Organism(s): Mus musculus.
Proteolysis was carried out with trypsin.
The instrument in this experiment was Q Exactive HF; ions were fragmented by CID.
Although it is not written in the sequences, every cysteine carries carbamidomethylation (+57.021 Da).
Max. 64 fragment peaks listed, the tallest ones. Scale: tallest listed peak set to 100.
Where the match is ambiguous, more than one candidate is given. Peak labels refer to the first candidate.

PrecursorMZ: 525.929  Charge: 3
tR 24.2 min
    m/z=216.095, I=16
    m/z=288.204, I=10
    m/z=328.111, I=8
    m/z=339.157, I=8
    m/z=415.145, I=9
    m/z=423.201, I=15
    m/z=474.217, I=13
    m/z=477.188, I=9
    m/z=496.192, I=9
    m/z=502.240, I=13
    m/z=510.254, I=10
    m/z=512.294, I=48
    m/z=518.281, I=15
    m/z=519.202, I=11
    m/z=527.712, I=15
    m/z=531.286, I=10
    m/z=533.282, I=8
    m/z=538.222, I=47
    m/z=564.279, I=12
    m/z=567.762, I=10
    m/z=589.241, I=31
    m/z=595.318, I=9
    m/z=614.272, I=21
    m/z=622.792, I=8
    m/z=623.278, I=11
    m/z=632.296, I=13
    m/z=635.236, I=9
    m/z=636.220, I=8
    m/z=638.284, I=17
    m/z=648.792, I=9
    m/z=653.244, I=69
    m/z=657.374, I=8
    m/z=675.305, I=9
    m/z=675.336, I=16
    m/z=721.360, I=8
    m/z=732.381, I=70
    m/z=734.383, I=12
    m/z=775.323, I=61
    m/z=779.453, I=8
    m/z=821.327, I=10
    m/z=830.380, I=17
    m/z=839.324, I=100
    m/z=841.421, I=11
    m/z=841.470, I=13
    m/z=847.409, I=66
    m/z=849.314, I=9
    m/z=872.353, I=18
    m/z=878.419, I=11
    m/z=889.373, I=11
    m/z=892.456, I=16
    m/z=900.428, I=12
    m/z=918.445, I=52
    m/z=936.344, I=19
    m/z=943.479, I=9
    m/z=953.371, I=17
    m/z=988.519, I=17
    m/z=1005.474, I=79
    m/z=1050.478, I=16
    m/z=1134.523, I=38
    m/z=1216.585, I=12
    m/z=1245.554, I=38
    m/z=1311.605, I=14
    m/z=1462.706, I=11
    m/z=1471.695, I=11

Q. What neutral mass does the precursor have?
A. Subtract 1.00728 from the m/z and multiply the result by 3: 1574.765 Da.

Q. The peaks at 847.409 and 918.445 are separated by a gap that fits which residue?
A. The difference is 71.036, which corresponds to alanine (A), residue mass 71.037.

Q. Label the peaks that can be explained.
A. y2 +LR at 288.20 | y4 +SH at 512.29 | y6 +GY at 732.38 | y7 +D at 847.41 | y8 +A at 918.45 | y9 +S at 1005.47 | y10 +E at 1134.52 | y10²⁺ at 567.76 | y12²⁺ +SQ at 675.31 | y13 +L at 1462.71 | y7-NH3 at 830.38 | y8-H2O at 900.43 | y11-NH3 at 1245.55 | y11-H2O²⁺ at 622.79 | y11-NH3²⁺ at 623.28

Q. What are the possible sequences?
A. LLSQESADGYSHLR
Assignment confidence: 99%

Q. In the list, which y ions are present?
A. y2, y4, y6, y7, y8, y9, y10, y12 and y13.